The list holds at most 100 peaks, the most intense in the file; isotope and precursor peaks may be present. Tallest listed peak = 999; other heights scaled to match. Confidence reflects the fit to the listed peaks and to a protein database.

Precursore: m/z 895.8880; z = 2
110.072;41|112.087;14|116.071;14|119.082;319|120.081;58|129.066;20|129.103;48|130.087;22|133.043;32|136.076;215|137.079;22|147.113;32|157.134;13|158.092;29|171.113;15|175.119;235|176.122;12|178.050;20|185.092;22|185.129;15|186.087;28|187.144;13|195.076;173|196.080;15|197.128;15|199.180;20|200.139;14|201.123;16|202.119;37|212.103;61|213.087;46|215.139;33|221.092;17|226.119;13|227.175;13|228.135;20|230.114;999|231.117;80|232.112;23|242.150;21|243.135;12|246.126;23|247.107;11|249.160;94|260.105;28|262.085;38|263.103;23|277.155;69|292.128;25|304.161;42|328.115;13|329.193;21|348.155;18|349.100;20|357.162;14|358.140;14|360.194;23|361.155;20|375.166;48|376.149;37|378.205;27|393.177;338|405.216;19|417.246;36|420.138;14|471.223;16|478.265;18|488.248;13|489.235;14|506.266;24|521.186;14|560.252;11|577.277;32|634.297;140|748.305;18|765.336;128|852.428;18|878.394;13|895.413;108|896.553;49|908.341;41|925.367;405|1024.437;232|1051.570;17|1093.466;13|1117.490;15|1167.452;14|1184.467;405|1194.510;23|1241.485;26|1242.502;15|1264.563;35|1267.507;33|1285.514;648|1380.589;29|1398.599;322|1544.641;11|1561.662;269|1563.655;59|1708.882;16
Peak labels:
175.12 → y(1) +R
304.16 → y(2) +E
417.25 → y(3) +L
577.28 → y(4) +C[Carbamidomethyl]
634.30 → y(5) +G
765.34 → y(6) +M
925.37 → y(7) +C[Carbamidomethyl]
1024.44 → y(8) +V
1184.47 → y(9) +C[Carbamidomethyl]
1285.51 → y(10) +T
1398.60 → y(11) +L
1561.66 → y(12) +Y
230.11 → b(2) +TQ
393.18 → b(3) +Y
506.27 → b(4) +L
158.09 → y(1)-NH3
560.25 → y(4)-NH3
748.31 → y(6)-NH3
908.34 → y(7)-NH3
1267.51 → y(10)-H2O
1380.59 → y(11)-H2O
1544.64 → y(12)-NH3
212.10 → b(2)-H2O
213.09 → b(2)-NH3
375.17 → b(3)-H2O
376.15 → b(3)-NH3
488.25 → b(4)-H2O
489.24 → b(4)-NH3
202.12 → a(2)
478.27 → a(4)
187.14 → int LT-CO
197.13 → int LT-H2O
215.14 → int LT
232.11 → int C[Carbamidomethyl]V-CO
243.14 → int LE
249.16 → int YL-CO
260.11 → int C[Carbamidomethyl]V
262.09 → int TC[Carbamidomethyl]
277.16 → int YL
292.13 → int QY
349.10 → int C[Carbamidomethyl]MG
360.19 → int YLT-H2O
361.16 → int TC[Carbamidomethyl]V
378.21 → int YLT
405.22 → int QYL
420.14 → int C[Carbamidomethyl]VC[Carbamidomethyl]
521.19 → int TC[Carbamidomethyl]VC[Carbamidomethyl]
112.09 → imm R-NH3
133.04 → imm C(cam)
136.08 → imm Y
137.08 → imm Y 13C
176.12 → y(1) 13C
231.12 → b(2) 13C
Proposed sequence: TQYLTC[Carbamidomethyl]VC[Carbamidomethyl]MGC[Carbamidomethyl]LER - 0.99
Modified residues: carbamidomethylation on C6, carbamidomethylation on C8 and carbamidomethylation on C11
Chemical formula: C72H119N21O24S4
Monoisotopic mass: 1789.7620 Da
Matched intensity: 78%
Backbone bonds with an ion: 12 of 13
Stretches of unproven order: T1-Q2

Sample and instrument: Organisms in this study: Spodoptera frugiperda and Trichoplusia ni. Experimental condition: strain: Sf21; material: cells; extract: tryptic peptides, high pH reversed-phase prefractionated; method: MaxQuant Andromeda peak list, HCD FTMS. The proteins were cleaved with trypsin. Fragment m/z values are singly charged equivalents where a charge could be assigned, and as recorded otherwise.